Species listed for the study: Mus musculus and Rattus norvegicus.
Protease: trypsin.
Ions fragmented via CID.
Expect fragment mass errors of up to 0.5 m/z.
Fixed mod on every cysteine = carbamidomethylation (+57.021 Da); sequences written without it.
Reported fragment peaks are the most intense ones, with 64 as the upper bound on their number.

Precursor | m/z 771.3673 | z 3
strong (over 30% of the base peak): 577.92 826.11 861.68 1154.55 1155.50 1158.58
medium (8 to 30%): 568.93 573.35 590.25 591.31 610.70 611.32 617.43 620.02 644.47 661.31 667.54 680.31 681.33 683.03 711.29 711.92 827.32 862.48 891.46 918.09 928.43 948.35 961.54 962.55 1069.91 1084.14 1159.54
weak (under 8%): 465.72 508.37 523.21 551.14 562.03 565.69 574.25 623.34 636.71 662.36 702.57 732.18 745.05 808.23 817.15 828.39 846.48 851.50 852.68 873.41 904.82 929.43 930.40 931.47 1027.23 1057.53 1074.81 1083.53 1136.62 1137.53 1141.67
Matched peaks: 508.37 [y3 +FWR], 623.34 [y4 +D], 680.31 [y5 +G], 928.43 [y7 +TF], 1057.53 [y8 +E], 1154.55 [y9 +P], 577.92 [y9 2+], 683.03 [y11 2+ +PL], 711.29 [y12 2+ +G], 826.11 [y14 2+ +TQ], 861.68 [y15 2+ +A], 918.09 [y16 2+ +I], 591.31 [b5], 891.46 [b8 +ATQ], 948.35 [b9 +G], 523.21 [b10 2+ +P], 1158.58 [b11 +L], 1137.53 [y9-NH3], 573.35 [b5-H2O], 873.41 [b8-H2O], 681.33 [y5 isotope], 929.43 [y7 isotope], 1155.50 [y9 isotope], 1159.54 [b11 isotope]
Call: QN[+0.9840]AYIATQGPLPETFGDFWR
Confidence: 45%
Competing matches: Q[+0.9840]NAYIATQGPLPETFGDFWR [40%]; QNAYIATQ[+0.9840]GPLPETFGDFWR [10%]
The doubt is over which residue is modified.
Precursor neutral mass: 2311.080 Da